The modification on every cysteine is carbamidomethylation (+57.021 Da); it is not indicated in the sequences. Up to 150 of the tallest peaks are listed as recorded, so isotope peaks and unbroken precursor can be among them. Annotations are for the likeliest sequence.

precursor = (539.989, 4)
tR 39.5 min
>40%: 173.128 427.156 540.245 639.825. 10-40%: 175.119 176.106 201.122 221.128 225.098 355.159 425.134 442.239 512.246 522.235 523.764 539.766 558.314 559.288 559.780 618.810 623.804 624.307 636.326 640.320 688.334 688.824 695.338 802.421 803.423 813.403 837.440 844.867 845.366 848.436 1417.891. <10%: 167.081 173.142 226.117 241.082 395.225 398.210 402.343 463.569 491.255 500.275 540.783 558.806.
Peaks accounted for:
  175.12 y1 +R
  523.76 y8 2+
  559.29 y9 2+ +A
  623.80 y10 2+ +E
  688.33 y11 2+ +E
  201.12 b2 +SL
  844.87 y14-H3PO4 2+
  173.13 a2
  624.31 y10 2+ isotope
  845.37 y14-H3PO4 2+ isotope
Hits: {"SLAVS[Phospho]DEEEAEEEAEKRR": "highly likely, 90%"}
Molecular formula: C83H138N25O40P | Calculated mass: 2155.9271 Da | Share of listed intensity explained: 26% | Cleavages seen: 6 of 17 | Protein's organism: Mus musculus | Stretches of unproven order: S1-L2, A3-E7, E11-R17

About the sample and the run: Sample organism: Mus musculus. Experimental condition: strain: C57; material: sensorimotor cortex homogenate; treatment: alpha-synuclein preformed fibrils; time: 3 months post-injection; extract: phosphopeptide enrichment (PolyMAC). The enzyme used for digestion was trypsin. MS/MS on Orbitrap Fusion Lumos, fragmentation by HCD.